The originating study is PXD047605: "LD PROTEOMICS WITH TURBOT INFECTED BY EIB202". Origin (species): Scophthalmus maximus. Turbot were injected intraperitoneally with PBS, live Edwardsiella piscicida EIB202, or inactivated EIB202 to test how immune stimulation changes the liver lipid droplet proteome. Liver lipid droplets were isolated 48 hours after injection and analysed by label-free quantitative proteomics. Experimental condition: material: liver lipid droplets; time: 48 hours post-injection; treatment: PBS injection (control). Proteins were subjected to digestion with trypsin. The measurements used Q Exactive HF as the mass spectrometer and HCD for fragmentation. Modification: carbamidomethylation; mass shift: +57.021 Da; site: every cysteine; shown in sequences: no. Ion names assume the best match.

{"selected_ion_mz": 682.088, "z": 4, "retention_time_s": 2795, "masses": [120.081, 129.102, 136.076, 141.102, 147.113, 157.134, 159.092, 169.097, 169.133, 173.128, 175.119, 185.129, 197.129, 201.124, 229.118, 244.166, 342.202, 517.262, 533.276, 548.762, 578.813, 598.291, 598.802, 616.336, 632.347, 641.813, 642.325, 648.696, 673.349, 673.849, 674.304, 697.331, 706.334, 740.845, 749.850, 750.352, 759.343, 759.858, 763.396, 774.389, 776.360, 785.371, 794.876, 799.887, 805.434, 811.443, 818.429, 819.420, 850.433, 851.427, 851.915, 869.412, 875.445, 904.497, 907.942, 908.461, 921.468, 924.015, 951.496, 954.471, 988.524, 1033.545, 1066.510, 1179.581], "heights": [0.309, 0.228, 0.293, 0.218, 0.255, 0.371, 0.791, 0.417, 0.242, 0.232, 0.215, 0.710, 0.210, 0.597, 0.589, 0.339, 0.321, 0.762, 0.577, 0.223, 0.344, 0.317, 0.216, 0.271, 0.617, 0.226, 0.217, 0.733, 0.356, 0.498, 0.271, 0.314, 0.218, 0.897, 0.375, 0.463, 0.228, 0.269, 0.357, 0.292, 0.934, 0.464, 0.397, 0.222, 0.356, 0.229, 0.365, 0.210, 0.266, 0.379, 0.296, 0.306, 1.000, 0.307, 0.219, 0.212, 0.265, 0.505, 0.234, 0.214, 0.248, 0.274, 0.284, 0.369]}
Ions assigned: 147.113 y1 +K, 244.166 y2 +P, 533.276 y5 +AM[+15.9949]A, 632.347 y6 +V, 818.429 y7 +W, 875.445 y8 +G, 988.524 y9 +L, 578.813 y11^2+ +PA, 548.762 b10^2+, 598.291 b11^2+ +V, 641.813 b12^2+ +S, 706.334 b13^2+ +E, 749.850 b14^2+ +S, 785.371 b15^2+ +A, 869.412 b17^2+ +PA, 954.471 b19^2+ +LG, 129.102 y1-H2O, 811.443 y8-CH4SO, 697.331 b13-H2O^2+, 740.845 b14-H2O^2+, 776.360 b15-H2O^2+, 120.081 imm(F), 159.092 imm(W), 750.352 b14^2+ iso1
Proposed peptides: {"TSTHFNHLSAVSESAPALGWVAM[+15.9949]APK": "99%"}
Theoretical neutral mass: 2724.3330 Da
Matched intensity: 43%
Bonds covered: 13 of 25
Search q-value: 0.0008
Precursor neutral mass: 2724.323 Da